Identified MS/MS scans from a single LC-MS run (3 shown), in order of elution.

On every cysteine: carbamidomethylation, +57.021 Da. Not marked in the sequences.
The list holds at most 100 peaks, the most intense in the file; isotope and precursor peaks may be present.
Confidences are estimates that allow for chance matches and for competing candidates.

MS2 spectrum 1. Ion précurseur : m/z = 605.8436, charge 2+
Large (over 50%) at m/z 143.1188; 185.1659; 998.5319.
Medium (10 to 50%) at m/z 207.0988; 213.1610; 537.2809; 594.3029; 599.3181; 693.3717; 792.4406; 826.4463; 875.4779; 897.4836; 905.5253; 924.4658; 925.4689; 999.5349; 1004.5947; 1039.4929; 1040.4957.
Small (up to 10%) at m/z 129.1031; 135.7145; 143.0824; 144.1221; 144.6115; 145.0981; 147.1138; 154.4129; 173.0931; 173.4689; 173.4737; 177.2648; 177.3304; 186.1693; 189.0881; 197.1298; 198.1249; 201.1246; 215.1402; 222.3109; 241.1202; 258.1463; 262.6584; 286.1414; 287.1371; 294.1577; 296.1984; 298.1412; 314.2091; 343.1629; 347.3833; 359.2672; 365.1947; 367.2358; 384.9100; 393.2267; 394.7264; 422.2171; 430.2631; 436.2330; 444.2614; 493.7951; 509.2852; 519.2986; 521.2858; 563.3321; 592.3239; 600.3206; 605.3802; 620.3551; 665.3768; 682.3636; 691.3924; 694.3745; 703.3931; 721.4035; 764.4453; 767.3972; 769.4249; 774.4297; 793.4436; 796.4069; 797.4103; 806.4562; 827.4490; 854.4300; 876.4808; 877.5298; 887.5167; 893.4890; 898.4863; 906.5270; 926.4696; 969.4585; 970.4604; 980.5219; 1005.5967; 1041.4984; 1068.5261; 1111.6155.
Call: VITAGGIHGVVTS
P(correct): 0.99
Intensity explained: 50%; Taxon: Kuenenia stuttgartiensis
Annotated peaks:
* 145.0981 = TA-CO internal
* 173.0931 = TA internal
* 185.1659 = a2
* 186.1693 = a2+i
* 189.0881 = y2-H2O
* 197.1298 = IT-H2O internal
* 201.1246 = VT internal
* 207.0988 = y2
* 213.1610 = b2
* 215.1402 = IT internal
* 287.1371 = TAGG internal
* 294.1577 = HGV internal
* 296.1984 = b3-H2O
* 314.2091 = b3
* 365.1947 = GGIH internal
* 367.2358 = b4-H2O
* 393.2267 = HGVV internal
* 394.7264 = b9-H2O^2
* 444.2614 = b10-H2O^2
* 493.7951 = b11-H2O^2
* 599.3181 = y6
* 600.3206 = y6+i
* 769.4249 = y8
* 806.4562 = b9
* 826.4463 = y9
* 827.4490 = y9+i
* 877.5298 = a10
* 887.5167 = b10-H2O
* 897.4836 = y10
* 898.4863 = y10+i
* 905.5253 = b10
* 906.5270 = b10+i
* 980.5219 = y11-H2O
* 998.5319 = y11
* 999.5349 = y11+i
* 1004.5947 = b11
* 1005.5967 = b11+i
* 1111.6155 = y12

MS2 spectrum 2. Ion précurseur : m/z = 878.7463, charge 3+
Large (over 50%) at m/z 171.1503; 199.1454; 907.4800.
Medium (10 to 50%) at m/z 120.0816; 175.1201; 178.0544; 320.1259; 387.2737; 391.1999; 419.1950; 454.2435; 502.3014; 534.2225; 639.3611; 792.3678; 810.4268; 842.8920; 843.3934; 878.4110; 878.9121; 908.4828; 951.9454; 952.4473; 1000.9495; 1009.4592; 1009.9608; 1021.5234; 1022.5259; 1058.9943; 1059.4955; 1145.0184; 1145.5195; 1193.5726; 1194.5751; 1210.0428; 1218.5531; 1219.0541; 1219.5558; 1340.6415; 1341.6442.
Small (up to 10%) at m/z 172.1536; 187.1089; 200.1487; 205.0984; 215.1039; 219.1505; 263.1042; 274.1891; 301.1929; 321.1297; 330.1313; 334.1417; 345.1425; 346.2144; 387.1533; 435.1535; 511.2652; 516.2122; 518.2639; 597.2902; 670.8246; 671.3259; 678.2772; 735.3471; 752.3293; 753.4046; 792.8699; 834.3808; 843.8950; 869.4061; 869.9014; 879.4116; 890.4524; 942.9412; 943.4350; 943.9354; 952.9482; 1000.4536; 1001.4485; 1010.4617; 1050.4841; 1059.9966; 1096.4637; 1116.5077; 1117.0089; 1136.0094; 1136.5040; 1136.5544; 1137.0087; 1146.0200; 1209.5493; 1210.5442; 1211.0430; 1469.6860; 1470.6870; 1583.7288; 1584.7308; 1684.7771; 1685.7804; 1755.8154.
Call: VVFGDVDFATNEFGDNPGNHDLVR
P(correct): 0.99
Intensity explained: 91%
Annotated peaks:
* 120.0816 = F immonium
* 171.1503 = a2
* 172.1536 = a2+i
* 175.1201 = y1
* 187.1089 = DV-CO internal
* 199.1454 = b2
* 200.1487 = b2+i
* 205.0984 = FG internal
* 215.1039 = DV internal
* 263.1042 = DF internal
* 274.1891 = y2
* 320.1259 = FGD internal
* 321.1297 = FGD internal+i
* 330.1313 = DVD internal
* 334.1417 = DFA internal
* 345.1425 = TNE internal
* 346.2144 = b3
* 387.1533 = GDVD internal
* 387.2737 = y3
* 419.1950 = VFGD internal
* 454.2435 = y8^2
* 502.3014 = y4
* 511.2652 = y9^2
* 518.2639 = b5
* 597.2902 = y11^2
* 639.3611 = y5
* 670.8246 = y12^2
* 671.3259 = y12^2+i
* 735.3471 = y13^2
* 753.4046 = y6
* 792.3678 = y14^2
* 792.8699 = y14^2+i
* 810.4268 = y7
* 834.3808 = y15-NH3^2
* 842.8920 = y15^2
* 843.3934 = y15^2+i
* 843.8950 = y15^2+2i
* 869.4061 = y16-H2O^2
* 869.9014 = y16-NH3^2
* 890.4524 = y8-NH3
* 907.4800 = y8
* 908.4828 = y8+i
* 942.9412 = y17-H2O^2
* 943.4350 = y17-NH3^2
* 943.9354 = y17-NH3^2+i
* 951.9454 = y17^2
* 952.4473 = y17^2+i
* 952.9482 = y17^2+2i
* 1000.4536 = y18-H2O^2
* 1000.9495 = y18-NH3^2
* 1001.4485 = y18-NH3^2+i
* 1009.4592 = y18^2
* 1009.9608 = y18^2+i
* 1010.4617 = y18^2+2i
* 1021.5234 = y9
* 1022.5259 = y9+i
* 1050.4841 = y19-NH3^2
* 1058.9943 = y19^2
* 1059.4955 = y19^2+i
* 1059.9966 = y19^2+2i
* 1116.5077 = y20^2
* 1117.0089 = y20^2+i
* 1136.0094 = y21-H2O^2
* 1136.5040 = y21-H2O^2+i
* 1136.5544 = y10
* 1137.0087 = y21-H2O^2+2i
* 1145.0184 = y21^2
* 1145.5195 = y21^2+i
* 1146.0200 = y21^2+2i
* 1193.5726 = y11
* 1194.5751 = y11+i
* 1209.5493 = y22-H2O^2
* 1210.0428 = y22-NH3^2
* 1210.5442 = y22-NH3^2+i
* 1211.0430 = y22-NH3^2+2i
* 1218.5531 = y22^2
* 1219.0541 = y22^2+i
* 1219.5558 = y22^2+2i
* 1340.6415 = y12
* 1341.6442 = y12+i
* 1469.6860 = y13
* 1470.6870 = y13+i
* 1583.7288 = y14
* 1584.7308 = y14+i
* 1684.7771 = y15
* 1685.7804 = y15+i
* 1755.8154 = y16

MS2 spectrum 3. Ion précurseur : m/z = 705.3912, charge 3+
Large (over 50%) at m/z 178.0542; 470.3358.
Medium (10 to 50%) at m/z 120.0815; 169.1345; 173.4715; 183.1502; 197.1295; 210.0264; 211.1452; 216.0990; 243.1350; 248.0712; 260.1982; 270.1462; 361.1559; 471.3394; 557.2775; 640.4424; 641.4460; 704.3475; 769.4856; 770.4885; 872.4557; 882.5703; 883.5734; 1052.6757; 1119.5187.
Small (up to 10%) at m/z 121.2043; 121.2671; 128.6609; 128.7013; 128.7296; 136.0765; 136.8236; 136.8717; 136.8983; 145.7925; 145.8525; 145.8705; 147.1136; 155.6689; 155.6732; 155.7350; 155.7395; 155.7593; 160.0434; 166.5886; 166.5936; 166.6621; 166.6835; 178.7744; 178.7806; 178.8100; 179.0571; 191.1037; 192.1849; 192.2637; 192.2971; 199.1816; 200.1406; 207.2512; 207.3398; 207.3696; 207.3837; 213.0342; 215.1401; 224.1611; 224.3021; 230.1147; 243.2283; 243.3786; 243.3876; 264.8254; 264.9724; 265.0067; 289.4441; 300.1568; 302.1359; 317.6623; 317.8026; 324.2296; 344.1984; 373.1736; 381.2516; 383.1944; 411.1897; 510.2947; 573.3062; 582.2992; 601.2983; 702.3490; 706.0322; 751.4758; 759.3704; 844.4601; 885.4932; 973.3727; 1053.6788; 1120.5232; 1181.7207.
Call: SCLPVFTQEGILEGIPIIK
P(correct): 0.99
Intensity explained: 46%; Taxon: Kuenenia stuttgartiensis
Annotated peaks:
* 120.0815 = F immonium
* 147.1136 = y1
* 248.0712 = b2
* 260.1982 = y2
* 300.1568 = EGI internal
* 324.2296 = IPI internal
* 344.1984 = PVF internal
* 361.1559 = b3
* 381.2516 = GIPI internal
* 470.3358 = y4
* 471.3394 = y4+i
* 557.2775 = b5
* 573.3062 = PVFTQ internal
* 640.4424 = y6
* 641.4460 = y6+i
* 702.3490 = PVFTQE internal
* 751.4758 = y7-H2O
* 769.4856 = y7
* 770.4885 = y7+i
* 882.5703 = y8
* 883.5734 = y8+i
* 1052.6757 = y10
* 1053.6788 = y10+i
* 1119.5187 = b10
* 1120.5232 = b10+i
* 1181.7207 = y11

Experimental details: Derived from Candidatus Kuenenia stuttgartensis. Conditions of this sample: run type: fraction series; strain: CSTR1; material: cell extract; extract: size exclusion fraction F3 (0.5 mL); fraction: F3. Peptides were generated by digestion with trypsin. The instrument in this experiment was Orbitrap Fusion; ions were fragmented by HCD.